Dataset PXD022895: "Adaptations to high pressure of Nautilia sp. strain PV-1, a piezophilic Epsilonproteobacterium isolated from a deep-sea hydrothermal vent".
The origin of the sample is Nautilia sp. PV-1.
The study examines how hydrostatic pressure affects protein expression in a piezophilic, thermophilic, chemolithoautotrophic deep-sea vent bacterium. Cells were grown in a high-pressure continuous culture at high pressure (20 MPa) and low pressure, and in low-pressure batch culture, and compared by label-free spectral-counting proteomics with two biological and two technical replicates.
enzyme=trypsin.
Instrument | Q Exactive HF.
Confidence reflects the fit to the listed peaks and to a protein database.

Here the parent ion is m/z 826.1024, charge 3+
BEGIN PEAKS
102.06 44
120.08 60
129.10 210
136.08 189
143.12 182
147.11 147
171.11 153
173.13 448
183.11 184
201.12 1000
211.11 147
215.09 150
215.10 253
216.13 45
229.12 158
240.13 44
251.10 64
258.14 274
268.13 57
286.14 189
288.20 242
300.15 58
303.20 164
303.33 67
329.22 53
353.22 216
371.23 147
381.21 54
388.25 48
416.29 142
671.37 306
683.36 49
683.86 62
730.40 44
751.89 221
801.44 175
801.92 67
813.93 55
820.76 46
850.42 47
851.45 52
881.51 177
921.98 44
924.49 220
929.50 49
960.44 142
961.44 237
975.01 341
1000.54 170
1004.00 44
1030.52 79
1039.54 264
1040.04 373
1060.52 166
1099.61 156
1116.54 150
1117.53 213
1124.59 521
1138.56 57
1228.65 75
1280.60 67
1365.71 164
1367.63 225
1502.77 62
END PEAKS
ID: EVGLETFVVHHEVAQAQGEIGVK
Reliability: confident
Molecular formula: C110H174N30O35
Calculated mass: 2475.2758 Da
Bond coverage: 16 of 22
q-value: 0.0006
From protein: Glutamine synthetase (glnA, B9L8G1)
Residues: 204-226
Observed mass: 2475.285 Da
Assigned peaks: 201.12 -> a2, 1124.59 -> y21++, 1040.04 -> y19++ isotope, 975.01 -> y18++, 258.14 -> a3, 1039.54 -> y19++, 751.89 -> y14++, 924.49 -> y17++, 129.10 -> y1-H2O, 286.14 -> b3, 143.12 -> internal GL-CO, 801.44 -> y8, 1000.54 -> y10, 303.20 -> y3, 1365.71 -> y13, 229.12 -> b2, 1099.61 -> y11, 171.11 -> internal GL, 147.11 -> y1, 211.11 -> b2-H2O, 416.29 -> y4, 1030.52 -> y19-H2O++, 1228.65 -> y12, 683.86 -> y13++ isotope, 1502.77 -> y14, 120.08 -> imm(F), 300.15 -> internal GLE, 268.13 -> b3-H2O, 381.21 -> b4-H2O, 929.50 -> y9, 683.36 -> y13++, 730.40 -> y7, 102.06 -> a1